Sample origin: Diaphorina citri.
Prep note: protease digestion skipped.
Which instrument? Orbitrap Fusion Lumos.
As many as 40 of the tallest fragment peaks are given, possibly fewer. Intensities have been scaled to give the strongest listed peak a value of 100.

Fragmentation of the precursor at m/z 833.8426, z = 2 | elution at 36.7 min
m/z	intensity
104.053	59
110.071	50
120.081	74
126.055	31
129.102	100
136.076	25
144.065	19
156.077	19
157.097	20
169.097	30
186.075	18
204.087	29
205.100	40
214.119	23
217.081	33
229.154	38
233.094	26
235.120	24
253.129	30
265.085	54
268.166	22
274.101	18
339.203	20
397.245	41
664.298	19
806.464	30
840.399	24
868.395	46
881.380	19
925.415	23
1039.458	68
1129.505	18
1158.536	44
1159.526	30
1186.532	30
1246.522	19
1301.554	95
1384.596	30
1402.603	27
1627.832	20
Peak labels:
mz,ion
104.053,immonium M
120.081,immonium F
205.100,int TM-CO
217.081,int DT
233.094,int TM
265.085,y2
274.101,b3
664.298,b6
840.399,a8
868.395,b8
925.415,b9
1039.458,b10
1158.536,a11
1186.532,b11
1246.522,y11
1301.554,b12
1384.596,b13-H2O
1402.603,b13
Best match: GDTFSRGFGNFDTMD (prob. 0.99)
Theoretical neutral mass: 1665.6729 Da; Intensity explained: 53%; Bonds covered: 9 of 14; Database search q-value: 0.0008; Protein match: Uncharacterized protein LOC103514327 (LOC103514327, A0A1S3DB91); Precursor neutral mass: 1665.671 Da